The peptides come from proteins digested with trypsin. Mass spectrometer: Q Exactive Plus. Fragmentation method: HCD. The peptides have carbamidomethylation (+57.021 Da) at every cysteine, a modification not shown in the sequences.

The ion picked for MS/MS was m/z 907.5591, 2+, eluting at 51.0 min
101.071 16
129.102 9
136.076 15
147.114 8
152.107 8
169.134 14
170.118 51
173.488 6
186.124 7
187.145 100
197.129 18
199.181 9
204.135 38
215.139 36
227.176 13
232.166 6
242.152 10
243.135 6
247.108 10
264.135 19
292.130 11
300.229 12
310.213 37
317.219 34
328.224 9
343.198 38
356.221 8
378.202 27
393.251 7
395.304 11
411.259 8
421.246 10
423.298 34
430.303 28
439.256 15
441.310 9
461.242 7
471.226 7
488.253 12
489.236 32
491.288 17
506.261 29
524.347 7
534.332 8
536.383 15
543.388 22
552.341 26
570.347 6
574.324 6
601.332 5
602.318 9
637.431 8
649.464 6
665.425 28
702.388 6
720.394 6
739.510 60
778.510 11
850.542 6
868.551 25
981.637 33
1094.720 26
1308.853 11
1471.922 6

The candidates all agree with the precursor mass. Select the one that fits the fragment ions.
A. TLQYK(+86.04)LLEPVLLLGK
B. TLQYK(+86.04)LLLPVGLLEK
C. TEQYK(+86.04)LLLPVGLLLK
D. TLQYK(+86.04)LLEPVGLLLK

Chosen: A (TLQYK(+86.04)LLEPVLLLGK). Number of matched b and y ions: 15 for A, 10 for B, 3 for C and 12 for D.

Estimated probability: 90%
Matched peaks: 187.145 = a2, 739.510 = y7, 343.198 = b3, 204.135 = y2, 310.213 = int. PVL, 215.139 = b2, 317.219 = y3, 423.298 = int. PVLL, 981.637 = y9, 489.236 = b4-NH3, 506.261 = b4, 430.303 = y4, 378.202 = int. YK(+86.04), 1094.720 = y10, 868.551 = y8, 543.388 = y5, 264.135 = int. QY-CO, 197.129 = b2-H2O, 491.288 = int. YK(+86.04)L, 101.071 = Q immonium, 536.383 = int. PVLLL, 136.076 = Y immonium, 439.256 = int. LEPV, 227.176 = int. LL, 488.253 = b4-H2O, 300.229 = int. K(+86.04)L-CO, 1308.853 = y11, 292.130 = int. QY, 242.152 = int. LQ, 129.102 = y1-H2O, 441.310 = int. K(+86.04)LL, 199.181 = int. LL-CO, 328.224 = int. K(+86.04)L, 356.221 = int. LLE, 147.114 = y1, 186.124 = y2-H2O, 702.388 = b5-H2O, 570.347 = int. K(+86.04)LLE, 1471.922 = y12, 720.394 = b5, 243.135 = int. LE, 850.542 = y8-H2O